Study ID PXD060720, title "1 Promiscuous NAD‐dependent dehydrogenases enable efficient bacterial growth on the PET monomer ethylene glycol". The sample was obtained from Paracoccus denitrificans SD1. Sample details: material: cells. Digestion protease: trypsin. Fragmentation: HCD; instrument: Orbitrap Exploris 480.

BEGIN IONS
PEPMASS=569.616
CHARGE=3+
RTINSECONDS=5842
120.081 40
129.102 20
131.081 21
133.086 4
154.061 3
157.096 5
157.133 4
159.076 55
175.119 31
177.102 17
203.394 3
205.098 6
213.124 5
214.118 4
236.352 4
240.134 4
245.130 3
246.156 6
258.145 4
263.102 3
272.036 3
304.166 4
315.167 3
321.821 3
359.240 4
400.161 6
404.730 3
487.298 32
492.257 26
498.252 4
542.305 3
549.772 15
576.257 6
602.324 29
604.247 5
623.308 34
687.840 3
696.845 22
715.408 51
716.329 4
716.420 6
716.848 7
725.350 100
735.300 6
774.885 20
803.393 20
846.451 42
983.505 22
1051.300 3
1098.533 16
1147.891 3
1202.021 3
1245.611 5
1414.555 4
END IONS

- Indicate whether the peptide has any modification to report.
  No, nothing to report.

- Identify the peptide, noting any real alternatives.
  TGVGFFDHMLDQLAR, 99%

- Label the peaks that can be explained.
  y12++ 725.350 | b2+ 159.076 | y6+ 715.408 | y7+ 846.451 | Imm-F 120.081 | y10++ 623.308 | y4+ 487.298 | y1+ 175.119 | y5+ 602.324 | y8++ 492.257 | y11++ 696.845 | y8+ 983.505 | a2+ 131.081 | y14++ 803.393 | GV-CO internal 129.102 | y13++ 774.885 | GF-CO internal 177.102 | y9+ 1098.533 | y9++ 549.772 | y2+ 246.156 | GF internal 205.098 | FDH internal 400.161 | y10+ 1245.611 | GV internal 157.096 | VGF internal 304.166 | b3-H2O+ 240.134 | y3+ 359.240 | b3+ 258.145 | GVG internal 214.118 | ML internal 245.130 | FD internal 263.102 | y11-H2O++ 687.840 | b4+ 315.167

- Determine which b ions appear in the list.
  b2, b3 and b4.